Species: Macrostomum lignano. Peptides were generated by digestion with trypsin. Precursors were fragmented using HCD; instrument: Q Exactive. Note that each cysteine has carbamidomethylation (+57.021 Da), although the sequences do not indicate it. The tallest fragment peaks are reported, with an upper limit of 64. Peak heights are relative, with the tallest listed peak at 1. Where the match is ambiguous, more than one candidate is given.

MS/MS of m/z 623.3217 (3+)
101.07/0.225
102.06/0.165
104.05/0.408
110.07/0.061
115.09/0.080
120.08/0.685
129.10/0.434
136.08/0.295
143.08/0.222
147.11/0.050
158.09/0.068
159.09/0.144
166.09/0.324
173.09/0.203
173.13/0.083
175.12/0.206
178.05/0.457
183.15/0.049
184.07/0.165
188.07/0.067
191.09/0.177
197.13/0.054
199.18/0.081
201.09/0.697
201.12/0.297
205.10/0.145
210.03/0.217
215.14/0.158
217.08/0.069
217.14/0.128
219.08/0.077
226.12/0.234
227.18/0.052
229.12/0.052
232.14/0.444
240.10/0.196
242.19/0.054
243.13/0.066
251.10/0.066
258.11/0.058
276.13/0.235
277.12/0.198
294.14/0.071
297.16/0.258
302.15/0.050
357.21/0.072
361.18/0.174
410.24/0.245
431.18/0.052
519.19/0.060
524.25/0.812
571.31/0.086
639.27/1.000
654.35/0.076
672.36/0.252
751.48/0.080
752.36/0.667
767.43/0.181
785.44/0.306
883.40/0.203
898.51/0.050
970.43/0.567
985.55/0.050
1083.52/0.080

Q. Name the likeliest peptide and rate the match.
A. LKDVDTLLSMLDYEGR (99%)

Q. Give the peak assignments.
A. 175.12 is y1 | 232.14 is y2 | 361.18 is y3 | 524.25 is y4 | 639.27 is y5 | 752.36 is y6 | 883.40 is y7 | 970.43 is y8 | 1083.52 is y9 | 242.19 is b2 | 357.21 is b3 | 571.31 is b5 | 672.36 is b6 | 785.44 is b7 | 985.55 is b9 | 158.09 is y1-NH3 | 654.35 is b6-H2O | 767.43 is b7-H2O | 173.13 is internal LS-CO | 191.09 is internal SM-CO | 197.13 is internal TL-H2O | 199.18 is internal LL-CO | 201.12 is internal LS | 215.14 is internal TL | 217.08 is internal DT | 219.08 is internal SM | 227.18 is internal LL | 229.12 is internal LD | 431.18 is internal DVDT | 102.06 is Imm-E | 104.05 is Imm-M | 136.08 is Imm-Y